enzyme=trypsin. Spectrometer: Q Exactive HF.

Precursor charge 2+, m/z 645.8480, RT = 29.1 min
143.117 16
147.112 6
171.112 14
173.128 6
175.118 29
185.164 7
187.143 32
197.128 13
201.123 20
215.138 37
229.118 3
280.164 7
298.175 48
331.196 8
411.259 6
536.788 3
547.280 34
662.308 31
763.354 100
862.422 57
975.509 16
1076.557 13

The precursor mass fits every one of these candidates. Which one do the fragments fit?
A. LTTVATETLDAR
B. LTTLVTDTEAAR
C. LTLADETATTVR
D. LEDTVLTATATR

Choice B (LTTLVTDTEAAR).

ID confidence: 99%
Identified fragments:
mz,ion
763.354,y7
862.422,y8
298.175,b3-H2O
215.138,b2
547.280,y5
187.143,a2
662.308,y6
175.118,y1
201.123,internal VT
975.509,y9
1076.557,y10
197.128,b2-H2O
411.259,b4-H2O
173.128,internal VT-CO